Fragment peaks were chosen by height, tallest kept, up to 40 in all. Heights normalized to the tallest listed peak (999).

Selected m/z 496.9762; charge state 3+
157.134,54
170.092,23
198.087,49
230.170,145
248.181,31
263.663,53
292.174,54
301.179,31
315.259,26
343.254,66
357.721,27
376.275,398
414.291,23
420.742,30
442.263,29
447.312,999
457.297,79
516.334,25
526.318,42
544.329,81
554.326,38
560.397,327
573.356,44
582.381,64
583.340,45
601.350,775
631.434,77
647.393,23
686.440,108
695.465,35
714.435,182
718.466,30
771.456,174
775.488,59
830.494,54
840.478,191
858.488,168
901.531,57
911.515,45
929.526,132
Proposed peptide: (tmt)-LNSGIGSAIAK(tmt)
Chance of being right: 99%
Not ruled out: none
Formula: C60[13C]8H119N15[15N]2O19; Theoretical neutral mass: 1487.9077 Da; Bonds covered: 10 of 10; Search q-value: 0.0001; Measured neutral mass: 1487.907 Da; Residues the ladder does not order: none
Fragment annotation: 376.275 [y(1)] | 447.312 [y(2)] | 560.397 [y(3)] | 631.434 [y(4)] | 718.466 [y(5)] | 775.488 [y(6)] | 343.254 [b(1)] | 457.297 [b(2)] | 544.329 [b(3)] | 601.350 [b(4)] | 714.435 [b(5)] | 771.456 [b(6)] | 858.488 [b(7)] | 929.526 [b(8)] | 526.318 [b(3)-H2O] | 583.340 [b(4)-H2O] | 840.478 [b(7)-H2O] | 911.515 [b(8)-H2O] | 315.259 [a(1)] | 516.334 [a(3)] | 573.356 [a(4)] | 686.440 [a(5)] | 830.494 [a(7)] | 901.531 [a(8)] | 230.170 [whole tag]

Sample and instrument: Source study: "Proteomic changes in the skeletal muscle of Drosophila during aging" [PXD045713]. The sample was prepared from Drosophila melanogaster. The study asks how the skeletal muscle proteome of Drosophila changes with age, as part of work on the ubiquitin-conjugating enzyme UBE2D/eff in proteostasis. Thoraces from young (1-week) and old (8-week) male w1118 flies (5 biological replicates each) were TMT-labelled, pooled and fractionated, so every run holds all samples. Conditions of this sample: run type: fraction series; strain: w1118; material: thorax (skeletal muscle), male; mixed conditions: age 1 week and 8 weeks; fraction: 6. Protease for the digest: trypsin. For these measurements the instrument was Orbitrap Fusion and fragmentation was done by HCD.